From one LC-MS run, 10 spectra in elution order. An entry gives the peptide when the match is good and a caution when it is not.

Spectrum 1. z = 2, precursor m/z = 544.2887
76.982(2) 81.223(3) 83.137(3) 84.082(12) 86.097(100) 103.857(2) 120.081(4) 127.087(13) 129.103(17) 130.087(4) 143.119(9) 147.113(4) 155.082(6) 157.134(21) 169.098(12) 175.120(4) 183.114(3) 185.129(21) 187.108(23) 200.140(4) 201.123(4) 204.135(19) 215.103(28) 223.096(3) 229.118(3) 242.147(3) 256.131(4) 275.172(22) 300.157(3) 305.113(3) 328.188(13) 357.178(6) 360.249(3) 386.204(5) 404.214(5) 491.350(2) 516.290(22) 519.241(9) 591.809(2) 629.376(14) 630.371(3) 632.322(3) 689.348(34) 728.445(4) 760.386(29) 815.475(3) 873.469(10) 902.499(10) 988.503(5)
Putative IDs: {"VDLAGIDE[+57.0215]AK": "70%"}
Observed mass: 1086.563 Da
Fragment matches: immonium K-NH3 (84.082) | immonium L/I (86.097) | y1-H2O (129.103) | y1-NH3 (130.087) | y1 (147.113) | internal-LA-CO (157.134) | internal-LA (185.129) | a2 (187.108) | y2-H2O (200.140) | y2-NH3 (201.123) | b2 (215.103) | internal-DL (229.118) | internal-DLA (300.157) | b3 (328.188) | internal-DLAG (357.178) | y3-H2O (386.204) | y3 (404.214) | y4 (519.241) | y5 (632.322) | y6 (689.348) | y7 (760.386) | y8 (873.469) | y9 (988.503)

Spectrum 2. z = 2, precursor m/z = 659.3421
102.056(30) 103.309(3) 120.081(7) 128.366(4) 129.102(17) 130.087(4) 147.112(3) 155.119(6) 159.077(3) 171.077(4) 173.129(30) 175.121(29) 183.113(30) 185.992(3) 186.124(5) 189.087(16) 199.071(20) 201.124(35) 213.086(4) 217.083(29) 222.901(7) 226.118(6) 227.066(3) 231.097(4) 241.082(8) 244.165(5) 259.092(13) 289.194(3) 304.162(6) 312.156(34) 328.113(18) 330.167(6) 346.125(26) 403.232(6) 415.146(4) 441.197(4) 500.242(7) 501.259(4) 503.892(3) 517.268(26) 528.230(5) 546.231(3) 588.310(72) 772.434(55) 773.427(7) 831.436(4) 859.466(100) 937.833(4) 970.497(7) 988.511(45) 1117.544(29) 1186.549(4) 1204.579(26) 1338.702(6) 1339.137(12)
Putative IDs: {"LSEESLAANVER": "99%"}
Intensity explained: 84%
From protein: 60S ribosomal protein L13 (SMACR_12601, A0A8S8ZXY5)
Observed mass: 1316.670 Da
Stretches of unproven order: L6-A7
Fragment matches: immonium E (102.056) | a2 (173.129) | y1 (175.121) | b2-H2O (183.113) | internal-SE-CO (189.087) | internal-SE-H2O (199.071) | b2 (201.124) | internal-SE (217.083) | internal-EE-CO (231.097) | internal-EE-H2O (241.082) | internal-EE (259.092) | y2 (304.162) | b3-H2O (312.156) | internal-SEE-H2O (328.113) | b3 (330.167) | internal-SEE (346.125) | y3 (403.232) | b4-H2O (441.197) | y4-NH3 (500.242) | y4 (517.268) | b5-H2O (528.230) | y5 (588.310) | y7 (772.434) | y8 (859.466) | y9-H2O (970.497) | y9 (988.511) | y10 (1117.544) | y11 (1204.579)

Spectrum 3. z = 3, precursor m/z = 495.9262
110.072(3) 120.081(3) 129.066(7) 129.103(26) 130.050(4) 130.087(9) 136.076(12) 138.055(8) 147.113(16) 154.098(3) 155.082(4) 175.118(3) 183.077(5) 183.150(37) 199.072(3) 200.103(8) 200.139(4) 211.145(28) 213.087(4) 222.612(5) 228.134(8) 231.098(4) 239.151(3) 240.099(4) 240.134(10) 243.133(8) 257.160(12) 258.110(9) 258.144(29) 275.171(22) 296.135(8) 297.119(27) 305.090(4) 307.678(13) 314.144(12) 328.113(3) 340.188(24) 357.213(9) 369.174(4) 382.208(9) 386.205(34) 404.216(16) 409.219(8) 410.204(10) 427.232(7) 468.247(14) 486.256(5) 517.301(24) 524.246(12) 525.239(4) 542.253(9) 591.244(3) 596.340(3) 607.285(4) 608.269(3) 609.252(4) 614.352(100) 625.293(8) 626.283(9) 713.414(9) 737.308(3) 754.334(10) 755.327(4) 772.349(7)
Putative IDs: {"QANLDTEVPLEQK as its M+1 isotope": "99%"}
Intensity explained: 85%
From protein: General stress protein FMN-binding split barrel domain-containing protein (SMACR_00802, A0A8S8ZZU6)
Observed mass: 1484.757 Da (M+1 peak)
Stretches of unproven order: Q1-A2, T6-E7
Fragment matches: y1-H2O (129.103) | y1-NH3 (130.087) | y1 (147.113) | b2-NH3 (183.077) | internal-PL-CO (183.150) | b2 (200.103) | internal-NL-CO (200.139) | internal-PL (211.145) | internal-TE-H2O (213.087) | internal-NL (228.134) | internal-TE (231.098) | internal-EQ-H2O (240.099) | internal-LE (243.133) | y2-H2O (257.160) | internal-EQ (258.110) | y2-NH3 (258.144) | y2 (275.171) | b3-H2O (296.135) | b3-NH3 (297.119) | y5^2+ (307.678) | b3 (314.144) | internal-PLE (340.188) | y6^2+ (357.213) | y3-H2O (386.205) | y3 (404.216) | b4-H2O (409.219) | b4-NH3 (410.204) | b4 (427.232) | internal-PLEQ (468.247) | y4 (517.301) | b5-H2O (524.246) | b5-NH3 (525.239) | b5 (542.253) | y5-H2O (596.340) | y5 (614.352) | b6-H2O (625.293) | b6-NH3 (626.283) | y6 (713.414) | b7-H2O (754.334) | b7-NH3 (755.327) | b7 (772.349)

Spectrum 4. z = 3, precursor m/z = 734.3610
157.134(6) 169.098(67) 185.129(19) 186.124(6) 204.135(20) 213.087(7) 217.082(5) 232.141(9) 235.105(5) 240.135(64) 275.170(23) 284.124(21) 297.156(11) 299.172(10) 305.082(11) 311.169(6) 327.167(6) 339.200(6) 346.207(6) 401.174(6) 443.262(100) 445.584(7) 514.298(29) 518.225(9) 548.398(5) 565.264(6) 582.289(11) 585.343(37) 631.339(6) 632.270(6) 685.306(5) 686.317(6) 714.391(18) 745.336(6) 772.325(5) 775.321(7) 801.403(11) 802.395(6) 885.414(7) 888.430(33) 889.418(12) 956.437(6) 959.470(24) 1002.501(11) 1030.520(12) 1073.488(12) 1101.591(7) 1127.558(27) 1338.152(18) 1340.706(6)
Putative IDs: {"PAASPDFLDHQRLFRDC[+57.0215]R": "20%", "IAIWPC[+57.0215]FAM[+15.9949]THAYLAYQK as its M+1 isotope": "10%"}
Observed mass: 2200.061 Da
Fragment matches under the best match: b2 (169.098) | y3-NH3^2+ (217.082) | b3 (240.135) | a4 (299.172) | b4 (327.167) | b7 (686.317)

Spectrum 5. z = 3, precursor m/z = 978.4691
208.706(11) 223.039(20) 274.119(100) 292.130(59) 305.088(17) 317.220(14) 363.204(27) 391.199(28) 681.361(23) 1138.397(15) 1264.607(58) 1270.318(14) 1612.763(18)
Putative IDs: {"GSFVITSSM[+15.9949]SGHIANYPQEQTSYNVAK as its M+1 isotope": "60%"}
Observed mass: 2932.385 Da (M+1 peak)
Fragment matches: b3-H2O (274.119) | b3 (292.130) | y3 (317.220) | a4 (363.204) | b4 (391.199) | y6 (681.361) | y11 (1264.607) | y14 (1612.763)

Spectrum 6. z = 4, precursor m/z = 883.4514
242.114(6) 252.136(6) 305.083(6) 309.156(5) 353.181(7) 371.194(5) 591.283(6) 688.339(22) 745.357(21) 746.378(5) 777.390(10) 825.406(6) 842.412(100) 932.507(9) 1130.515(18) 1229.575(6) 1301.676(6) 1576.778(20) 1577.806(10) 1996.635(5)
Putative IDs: {"IFHAHGLGVNSVSWAPATTPGSIVSSNPGPGSTGNR as its M+1 isotope": "60%"}
Observed mass: 3529.776 Da (M+1 peak)
Fragment matches: internal-PGS (242.114) | internal-PGPG (309.156) | internal-PATT (371.194) | y6 (591.283) | y7 (688.339) | y8 (745.357) | y9 (842.412) | b9 (932.507) | y12 (1130.515) | y13 (1229.575) | b13-H2O (1301.676) | b15 (1576.778)

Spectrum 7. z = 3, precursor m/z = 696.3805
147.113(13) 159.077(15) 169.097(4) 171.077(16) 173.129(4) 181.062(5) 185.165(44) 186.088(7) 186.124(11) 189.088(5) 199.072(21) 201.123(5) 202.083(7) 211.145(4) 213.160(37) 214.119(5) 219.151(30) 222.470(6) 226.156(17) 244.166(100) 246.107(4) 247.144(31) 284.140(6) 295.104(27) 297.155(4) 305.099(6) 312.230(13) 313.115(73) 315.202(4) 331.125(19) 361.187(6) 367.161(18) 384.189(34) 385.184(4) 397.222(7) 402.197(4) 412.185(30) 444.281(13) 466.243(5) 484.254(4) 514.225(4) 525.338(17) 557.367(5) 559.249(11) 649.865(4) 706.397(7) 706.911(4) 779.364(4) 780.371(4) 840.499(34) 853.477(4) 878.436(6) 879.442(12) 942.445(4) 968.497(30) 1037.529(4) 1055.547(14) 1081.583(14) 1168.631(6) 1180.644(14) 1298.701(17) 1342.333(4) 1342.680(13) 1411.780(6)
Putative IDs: {"ESNVFVIGSE[+57.0215]KPWISLPK": "30%", "ESNVFVIGSEK[+57.0215]PWISLPK": "5%"}
Observed mass: 2086.120 Da
Fragment matches under the best match: y1 (147.113) | a2 (189.088) | b2-H2O (199.072) | y2-H2O (226.156) | y2 (244.166) | b3-H2O (313.115) | b3 (331.125) | internal-NVF (361.187) | internal-SE[+57.0215]K-H2O (384.189) | internal-PWI (397.222) | internal-SE[+57.0215]K (402.197) | b4-H2O (412.185) | y4 (444.281) | internal-PWIS (484.254) | y5 (557.367) | b5-H2O (559.249) | y11^2+ (649.865) | y12^2+ (706.397) | y7 (840.499) | y11 (1298.701) | y12 (1411.780)

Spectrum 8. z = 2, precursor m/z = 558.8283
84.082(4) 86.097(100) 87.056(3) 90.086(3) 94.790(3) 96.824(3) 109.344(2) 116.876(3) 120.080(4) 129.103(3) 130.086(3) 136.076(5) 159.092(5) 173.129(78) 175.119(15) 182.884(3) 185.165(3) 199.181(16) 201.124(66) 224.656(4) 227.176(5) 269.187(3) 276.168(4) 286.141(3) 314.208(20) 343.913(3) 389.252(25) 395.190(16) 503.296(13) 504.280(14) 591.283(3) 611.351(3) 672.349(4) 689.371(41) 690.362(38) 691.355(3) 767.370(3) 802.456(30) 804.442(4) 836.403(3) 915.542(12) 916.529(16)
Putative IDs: {"SLIIWNLTR as its M+1 isotope": "70%", "SLIIWN[+0.9840]LTR": "20%"}
From protein: Guanine nucleotide-binding protein subunit beta-like protein (SMACR_07639, A0A8S9A073)
Observed mass: 1115.642 Da (M+1 peak)
Fragment matches under the best match: immonium L/I (86.097) | immonium N (87.056) | immonium W (159.092) | a2 (173.129) | y1 (175.119) | internal-LI-CO (199.181) | b2 (201.124) | internal-LI (227.176) | y2 (276.168) | b3 (314.208) | y3 (389.252) | y4 (503.296) | y5-NH3 (672.349) | y5 (689.371) | y6 (802.456) | y7 (915.542)

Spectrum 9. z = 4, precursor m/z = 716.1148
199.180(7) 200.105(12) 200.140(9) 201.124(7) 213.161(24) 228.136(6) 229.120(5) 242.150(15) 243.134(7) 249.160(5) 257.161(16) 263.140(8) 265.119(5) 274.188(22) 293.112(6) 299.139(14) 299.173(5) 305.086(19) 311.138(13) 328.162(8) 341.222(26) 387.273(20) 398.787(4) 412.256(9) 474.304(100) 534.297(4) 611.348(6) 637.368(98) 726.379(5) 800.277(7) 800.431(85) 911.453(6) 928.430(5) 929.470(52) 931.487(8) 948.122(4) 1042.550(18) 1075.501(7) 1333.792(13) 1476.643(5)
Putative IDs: {"VLQAQADIDDSEKEYLLEYYSLVR as its M+1 isotope": "99%"}
Intensity explained: 79%
From protein: NmrA-like domain-containing protein (SMACR_07352, A0A8S8ZP32)
Observed mass: 2860.430 Da (M+1 peak)
Stretches of unproven order: V1-L2, Q5-A6, I8-L16, V23-R24
Fragment matches: internal-QA (200.105) | internal-SL (201.124) | b2 (213.161) | internal-DI (229.120) | internal-LQ (242.150) | internal-LE (243.134) | y2-NH3 (257.161) | internal-EY-CO (265.119) | y2 (274.188) | internal-EY (293.112) | internal-QAQ (328.162) | b3 (341.222) | y3 (387.273) | b4 (412.256) | y4 (474.304) | internal-KEYL (534.297) | b6 (611.348) | y5 (637.368) | b7 (726.379) | y6 (800.431) | y7 (929.470) | y8 (1042.550)

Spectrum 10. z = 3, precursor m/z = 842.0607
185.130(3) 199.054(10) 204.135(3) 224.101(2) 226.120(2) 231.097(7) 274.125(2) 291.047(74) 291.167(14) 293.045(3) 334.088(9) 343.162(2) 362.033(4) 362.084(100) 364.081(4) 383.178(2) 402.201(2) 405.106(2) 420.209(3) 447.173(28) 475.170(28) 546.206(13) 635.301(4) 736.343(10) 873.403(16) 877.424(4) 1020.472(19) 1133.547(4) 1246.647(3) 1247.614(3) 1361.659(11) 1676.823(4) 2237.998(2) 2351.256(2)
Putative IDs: {"C[+57.0215]MALAATESGGIDLLFHTNTESGK as its M+1 isotope": "90%"}
Intensity explained: 23%
From protein: General stress protein FMN-binding split barrel domain-containing protein (SMACR_00802, A0A8S8ZZU6)
Observed mass: 2523.160 Da (M+1 peak)
Stretches of unproven order: C1-I12, N19-T20, G23-K24
Fragment matches: y2 (204.135) | y3 (291.167) | internal-GGID (343.162) | y4-H2O (402.201) | y4 (420.209) | y6 (635.301) | y7 (736.343) | y8 (873.403) | y9 (1020.472) | y10 (1133.547) | y11 (1246.647) | y12 (1361.659)

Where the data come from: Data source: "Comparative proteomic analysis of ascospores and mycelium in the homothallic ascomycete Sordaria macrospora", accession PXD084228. Source organism: Sordaria macrospora. The study compares the proteomes of wild-type Sordaria macrospora sexual spores (ascospores) and vegetative mycelium to understand spore stress resistance. Three biological replicates per stage were analysed by label-free quantitative LC-MS after gel fractionation of each sample. Conditions of this sample: genotype: wild type; medium: SWG medium. Protein cleavage by trypsin. Instrument used: Q Exactive HF. Fragmentation used: HCD.